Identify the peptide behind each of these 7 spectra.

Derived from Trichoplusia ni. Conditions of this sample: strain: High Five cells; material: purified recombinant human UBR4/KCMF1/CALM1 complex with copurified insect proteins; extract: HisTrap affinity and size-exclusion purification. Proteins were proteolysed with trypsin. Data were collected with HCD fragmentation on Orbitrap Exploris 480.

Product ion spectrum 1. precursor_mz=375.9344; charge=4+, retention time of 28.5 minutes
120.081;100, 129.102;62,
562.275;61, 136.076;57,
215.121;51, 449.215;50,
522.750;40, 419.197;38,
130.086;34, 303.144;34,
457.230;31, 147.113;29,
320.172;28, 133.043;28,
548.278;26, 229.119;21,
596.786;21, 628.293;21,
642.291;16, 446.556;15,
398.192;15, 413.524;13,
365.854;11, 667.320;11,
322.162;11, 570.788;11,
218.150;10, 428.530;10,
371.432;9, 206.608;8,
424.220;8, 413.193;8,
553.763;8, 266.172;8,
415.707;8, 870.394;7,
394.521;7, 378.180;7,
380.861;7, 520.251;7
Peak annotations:
Imm-F: 120.081
y1-H2O: 129.102
y1-NH3: 130.086
Imm-C(cam): 133.043
Imm-Y: 136.076
y1: 147.113
y2: 218.150
b3(2+): 229.119
b2-NH3: 303.144
b2: 320.172
precursor-H2O(4+): 371.432
y3: 378.180
y9(3+): 394.521
b6-NH3(2+): 415.707
b6(2+): 424.220
b9(3+): 428.530
y10(3+): 446.556
y7(2+): 449.215
b3: 457.230
SRFE internal: 520.251
y8(2+): 522.750
b8-NH3(2+): 553.763
b8(2+): 562.275
b9(2+): 642.291
Plausible peptides:
1. YRHFSRFEC[+57.0215]AK, 0.99
Cleavages seen: 8 of 10 | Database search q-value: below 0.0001 | Source protein: Uncharacterized protein LOC113508980 isoform X1 (LOC113508980, A0A7E5X457) | Residues: 315-325 | Residues the ladder does not order: S5-R6, F7-E8

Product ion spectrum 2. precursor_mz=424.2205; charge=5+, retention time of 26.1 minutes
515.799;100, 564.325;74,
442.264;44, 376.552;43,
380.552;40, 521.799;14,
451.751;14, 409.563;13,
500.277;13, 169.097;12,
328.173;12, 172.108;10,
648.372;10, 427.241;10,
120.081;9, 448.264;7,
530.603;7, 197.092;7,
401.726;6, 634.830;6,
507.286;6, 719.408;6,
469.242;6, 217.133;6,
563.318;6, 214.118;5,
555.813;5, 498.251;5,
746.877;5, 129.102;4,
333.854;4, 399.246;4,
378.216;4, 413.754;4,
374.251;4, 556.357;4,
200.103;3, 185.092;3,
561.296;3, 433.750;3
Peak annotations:
Imm-F: 120.081
y1-H2O: 129.102
b3: 328.173
y3: 374.251
a4: 399.246
b4: 427.241
y12(3+): 469.242
y13(3+): 498.251
y14(3+): 530.603
y5-H2O: 556.357
y10(2+): 561.296
y11(2+): 634.830
y13(2+): 746.877
Plausible peptides:
1. RNGVTPSHFC[+57.0215]RSSGSIARK, 0.90
Cleavages seen: 8 of 18 | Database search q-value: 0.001 | Source protein: Sortilin-related receptor (LOC113495973, A0A7E5VR08) | Residues: 84-102 | Residues the ladder does not order: R1-G3, C10-I16, A17-K19

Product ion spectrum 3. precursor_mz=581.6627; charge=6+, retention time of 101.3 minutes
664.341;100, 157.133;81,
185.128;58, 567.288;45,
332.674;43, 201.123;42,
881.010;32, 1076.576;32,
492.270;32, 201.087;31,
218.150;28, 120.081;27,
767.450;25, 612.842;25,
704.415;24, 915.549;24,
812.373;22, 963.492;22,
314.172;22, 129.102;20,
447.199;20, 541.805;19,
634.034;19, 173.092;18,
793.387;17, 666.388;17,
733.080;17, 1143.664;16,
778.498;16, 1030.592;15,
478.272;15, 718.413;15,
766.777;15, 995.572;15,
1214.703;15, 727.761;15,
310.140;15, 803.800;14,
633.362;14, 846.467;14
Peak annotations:
y1-H2O: 129.102
a2: 157.133
AE-CO internal: 173.092
b2: 185.128
AE internal: 201.087
y2-NH3: 201.123
y2: 218.150
PPD internal: 310.140
b3: 314.172
y6(2+): 332.674
HPPD internal: 447.199
y5: 567.288
y6: 664.341
b14-NH3(2+): 704.415
y7: 793.387
b23(3+): 803.800
y9: 963.492
y10: 1076.576
Plausible peptides:
1. LAEVPGRLGALLHPPDPIVINHVIAVEPPHDAK, 0.90
Cleavages seen: 8 of 32 | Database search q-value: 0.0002 | Source protein: Brahma-associated protein of 60 kDa isoform X1 (LOC113508807, A0A7E5X4V9) | Residues: 388-420 | Residues the ladder does not order: L1-A2, V4-V23, A25-V26, P29-D31, A32-K33

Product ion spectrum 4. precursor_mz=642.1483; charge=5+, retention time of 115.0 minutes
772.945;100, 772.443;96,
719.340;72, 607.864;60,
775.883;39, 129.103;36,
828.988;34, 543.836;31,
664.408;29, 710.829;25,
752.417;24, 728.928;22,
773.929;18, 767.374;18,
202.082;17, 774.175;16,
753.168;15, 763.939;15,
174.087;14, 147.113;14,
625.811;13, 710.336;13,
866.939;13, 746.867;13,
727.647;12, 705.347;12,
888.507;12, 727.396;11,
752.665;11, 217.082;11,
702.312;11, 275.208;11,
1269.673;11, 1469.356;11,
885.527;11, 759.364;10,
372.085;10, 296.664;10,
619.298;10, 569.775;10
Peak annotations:
y1-H2O: 129.103
y1: 147.113
a2: 174.087
b2: 202.082
SE internal: 217.082
y2: 275.208
y9(2+): 543.836
y10(2+): 607.864
y11(2+): 664.408
b12-H2O(2+): 710.336
b12-NH3(2+): 710.829
b12(2+): 719.340
y12(2+): 728.928
b13-NH3(2+): 767.374
y13(2+): 772.443
y13(2+) M+1: 772.945
b13(2+): 775.883
y14(2+): 828.988
b15-H2O(2+): 866.939
y15(2+): 885.527
Plausible peptides:
1. NSVDEIQRHTEQLLSEIQTLRELAQKK, 0.90
Cleavages seen: 10 of 26 | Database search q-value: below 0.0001 | Source protein: Uncharacterized protein LOC113501910 isoform X1 (LOC113501910, A0A7E5WED3) | Residues: 253-279 | Residues the ladder does not order: N1-S2, V3-Q12, T19-Q25

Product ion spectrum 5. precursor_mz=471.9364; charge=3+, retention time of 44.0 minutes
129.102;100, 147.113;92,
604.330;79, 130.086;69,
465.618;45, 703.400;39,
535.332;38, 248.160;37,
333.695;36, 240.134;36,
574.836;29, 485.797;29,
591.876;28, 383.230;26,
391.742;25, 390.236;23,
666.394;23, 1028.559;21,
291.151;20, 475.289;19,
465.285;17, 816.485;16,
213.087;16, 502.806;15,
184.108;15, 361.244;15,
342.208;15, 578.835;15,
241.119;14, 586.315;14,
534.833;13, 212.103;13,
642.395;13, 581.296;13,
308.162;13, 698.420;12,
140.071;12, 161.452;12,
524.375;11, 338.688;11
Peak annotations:
y1-H2O: 129.102
y1-NH3: 130.086
y1: 147.113
PD internal: 213.087
b2-H2O: 240.134
b2-NH3: 241.119
y2: 248.160
b5-NH3(2+): 291.151
y3: 361.244
b4-H2O: 465.285
y4: 475.289
y10(2+): 578.835
b5-NH3: 581.296
y5-H2O: 586.315
y5: 604.330
y6: 703.400
y7: 816.485
y9: 1028.559
Plausible peptides:
1. KEKPDLVENLTK, 0.99
Cleavages seen: 9 of 11 | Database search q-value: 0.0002 | Source protein: FACT complex subunit (LOC113504542, A0A7E5WQQ8) | Residues: 339-350 | Residues the ladder does not order: K1-E2, P4-D5

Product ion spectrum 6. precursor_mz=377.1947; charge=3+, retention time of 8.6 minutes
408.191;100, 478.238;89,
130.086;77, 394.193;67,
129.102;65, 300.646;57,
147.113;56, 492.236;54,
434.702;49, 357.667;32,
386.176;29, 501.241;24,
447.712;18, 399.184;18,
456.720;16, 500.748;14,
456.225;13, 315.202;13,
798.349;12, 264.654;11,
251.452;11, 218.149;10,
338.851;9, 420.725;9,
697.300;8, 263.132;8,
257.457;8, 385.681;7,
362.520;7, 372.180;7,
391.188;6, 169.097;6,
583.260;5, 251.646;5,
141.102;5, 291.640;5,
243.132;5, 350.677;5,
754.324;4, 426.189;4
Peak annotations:
y1-H2O: 129.102
y1-NH3: 130.086
PA-CO internal: 141.102
y1: 147.113
PA internal: 169.097
y2: 218.149
b4(2+): 243.132
b5-H2O(2+): 291.640
b5(2+): 300.646
y3: 315.202
y9(3+): 338.851
b6(2+): 357.667
b7-H2O(2+): 399.184
b7(2+): 408.191
b8-H2O(2+): 447.712
b8(2+): 456.720
b9(2+): 492.236
b5-NH3: 583.260
b6-NH3: 697.300
b7-NH3: 798.349
Plausible peptides:
1. DRRGDNTPAK, 0.99
Cleavages seen: 7 of 9 | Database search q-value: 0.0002 | Residues the ladder does not order: R2-G4

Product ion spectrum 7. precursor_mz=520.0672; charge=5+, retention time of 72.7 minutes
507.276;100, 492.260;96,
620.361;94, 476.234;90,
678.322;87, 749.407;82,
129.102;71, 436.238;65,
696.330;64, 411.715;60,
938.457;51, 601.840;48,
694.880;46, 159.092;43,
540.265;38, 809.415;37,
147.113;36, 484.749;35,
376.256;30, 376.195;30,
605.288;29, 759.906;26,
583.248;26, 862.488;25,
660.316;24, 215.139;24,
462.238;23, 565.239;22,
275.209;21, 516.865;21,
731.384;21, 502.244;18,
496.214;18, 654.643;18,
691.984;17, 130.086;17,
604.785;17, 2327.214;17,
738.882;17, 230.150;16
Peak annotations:
y1-H2O: 129.102
y1-NH3: 130.086
y1: 147.113
Imm-W: 159.092
y2: 275.209
b6(2+): 376.195
y3: 376.256
b7(2+): 411.715
b8(2+): 476.234
b9(2+): 540.265
y10(2+): 601.840
b10(2+): 604.785
b16(3+): 660.316
y11(2+): 694.880
Plausible peptides:
1. HQRDLTAEQEWLREGEELTKK, 0.99
Cleavages seen: 10 of 20 | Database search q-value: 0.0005 | Source protein: ubiquitinyl hydrolase 1 (LOC113498786, A0A7E5W283) | Residues: 545-565 | Residues the ladder does not order: H1-T6, L12-E16, E17-L18